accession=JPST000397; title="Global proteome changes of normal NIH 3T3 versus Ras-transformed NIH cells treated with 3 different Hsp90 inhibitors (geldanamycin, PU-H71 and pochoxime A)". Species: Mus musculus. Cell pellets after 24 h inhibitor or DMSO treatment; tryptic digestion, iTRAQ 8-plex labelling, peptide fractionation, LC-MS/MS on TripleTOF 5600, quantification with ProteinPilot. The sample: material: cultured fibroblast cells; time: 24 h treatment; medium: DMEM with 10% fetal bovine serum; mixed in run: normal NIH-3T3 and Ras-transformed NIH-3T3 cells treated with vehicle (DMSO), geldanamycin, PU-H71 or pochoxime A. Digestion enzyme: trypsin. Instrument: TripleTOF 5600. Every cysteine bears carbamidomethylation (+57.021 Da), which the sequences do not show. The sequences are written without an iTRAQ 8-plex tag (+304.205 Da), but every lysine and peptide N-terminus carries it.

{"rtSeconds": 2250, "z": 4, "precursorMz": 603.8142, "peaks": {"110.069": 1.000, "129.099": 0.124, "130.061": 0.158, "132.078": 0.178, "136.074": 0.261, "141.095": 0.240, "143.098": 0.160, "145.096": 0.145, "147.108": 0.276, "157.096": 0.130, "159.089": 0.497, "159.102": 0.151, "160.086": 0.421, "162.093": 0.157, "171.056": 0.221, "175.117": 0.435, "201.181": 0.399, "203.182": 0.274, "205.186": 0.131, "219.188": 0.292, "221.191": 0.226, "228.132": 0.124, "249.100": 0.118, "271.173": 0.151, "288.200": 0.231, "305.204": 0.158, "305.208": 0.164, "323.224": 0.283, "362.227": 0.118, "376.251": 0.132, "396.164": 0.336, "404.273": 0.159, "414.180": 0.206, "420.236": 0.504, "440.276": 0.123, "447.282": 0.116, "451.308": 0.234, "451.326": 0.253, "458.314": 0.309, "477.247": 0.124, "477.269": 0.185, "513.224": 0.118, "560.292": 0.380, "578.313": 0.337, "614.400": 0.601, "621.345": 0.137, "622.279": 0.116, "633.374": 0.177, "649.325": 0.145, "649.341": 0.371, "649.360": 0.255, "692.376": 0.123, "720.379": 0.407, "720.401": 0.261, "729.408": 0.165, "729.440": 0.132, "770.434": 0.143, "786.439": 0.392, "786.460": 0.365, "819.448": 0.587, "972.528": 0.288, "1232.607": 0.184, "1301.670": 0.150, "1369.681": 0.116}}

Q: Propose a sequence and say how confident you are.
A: DGTAAVHFEHAWGDGVAVLR, probability 99%

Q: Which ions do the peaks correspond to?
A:
110.069	imm. H
157.096	internal GV
159.089	imm. W
175.117	y(1)
228.132	internal GVA
271.173	y(2)-NH3
288.200	y(2)
420.236	b(1)
458.314	y(4)
477.269	b(2)
560.292	b(3)-H2O
578.313	b(3)
614.400	y(6)
621.345	a(4)
649.341	b(4)
720.379	b(5)
786.439	y(8)
819.448	b(6)
972.528	y(9)
1232.607	b(9)
1369.681	b(10)

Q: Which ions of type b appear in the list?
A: b1, b2, b3, b4, b5, b6, b9 and b10.

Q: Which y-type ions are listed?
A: y1, y2, y4, y6, y8 and y9.